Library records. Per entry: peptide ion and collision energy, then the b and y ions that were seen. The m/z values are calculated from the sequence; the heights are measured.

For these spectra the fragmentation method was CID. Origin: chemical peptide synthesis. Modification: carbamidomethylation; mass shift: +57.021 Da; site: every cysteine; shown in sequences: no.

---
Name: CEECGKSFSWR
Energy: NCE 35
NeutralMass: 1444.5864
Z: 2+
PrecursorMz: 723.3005
m_z: [682.331, 867.447, 1027.478, 578.764, 579.154, 448.230, 595.299, 1156.520, 419.123, 514.243, 290.081, 810.426, 643.285, 636.175, 636.245, 998.371, 764.270, 361.198, 851.302, 1271.482, 1085.403, 434.227, 543.205, 1285.563, 382.639, 499.689, 426.155]
RelativeIntensity: [100, 59, 56, 46, 46, 45, 37, 35, 28, 17, 17, 16, 10, 10, 10, 9, 9, 8, 6, 5, 4, 1, 1, 1, 1, 1, 1]
label: ["y5", "y7", "y8", "y9²⁺", "b4", "y3", "y4", "y9", "b3", "y8²⁺", "b2", "y6", "y10²⁺", "b5", "b10²⁺", "b8", "b6", "y2", "b7", "b10", "b9", "y7²⁺", "b9²⁺", "y10", "b6²⁺", "b8²⁺", "b7²⁺"]

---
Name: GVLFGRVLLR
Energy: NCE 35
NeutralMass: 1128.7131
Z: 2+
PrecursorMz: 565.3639
m_z: [955.609, 175.119, 842.525, 500.355, 487.319, 270.181, 973.631, 430.777, 630.372, 401.287, 288.203, 729.441, 860.547, 713.478, 357.243, 474.271, 536.853, 328.732, 417.250, 421.766, 365.224, 656.457]
RelativeIntensity: [100, 40, 39, 38, 23, 22, 19, 18, 18, 17, 15, 11, 10, 9, 6, 5, 5, 4, 4, 4, 1, 1]
label: ["b9", "y1", "b8", "y4", "y8²⁺", "b3", "y8", "y7²⁺", "b6", "y3", "y2", "b7", "y7", "y6", "y6²⁺", "b5", "y9²⁺", "y5²⁺", "b4", "b8²⁺", "b7²⁺", "y5"]

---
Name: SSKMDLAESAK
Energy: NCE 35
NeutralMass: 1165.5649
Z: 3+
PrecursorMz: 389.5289
m_z: [434.207, 434.225, 505.262, 367.181, 367.190, 331.663, 662.318, 496.758, 549.234, 305.182, 253.134, 540.274, 175.071, 431.702, 275.121, 147.113, 309.676, 733.355, 733.373, 510.737, 618.346, 217.607, 217.616, 303.166, 475.218, 218.150, 432.710, 152.087, 153.095, 864.413, 949.430]
RelativeIntensity: [100, 100, 82, 50, 50, 42, 38, 28, 28, 27, 25, 15, 13, 11, 9, 8, 8, 7, 7, 5, 4, 3, 3, 3, 3, 2, 2, 1, 1, 1, 1]
label: ["b4", "y4", "y5", "b7²⁺", "y7²⁺", "b6²⁺", "b6", "y9²⁺", "b5", "y3", "y5²⁺", "y10²⁺", "b2", "b8²⁺", "b5²⁺", "y1", "y6²⁺", "b7", "y7", "b10²⁺", "y6", "b4²⁺", "y4²⁺", "b3", "b9²⁺", "y2", "y8²⁺", "b3²⁺", "y3²⁺", "y8", "b9"]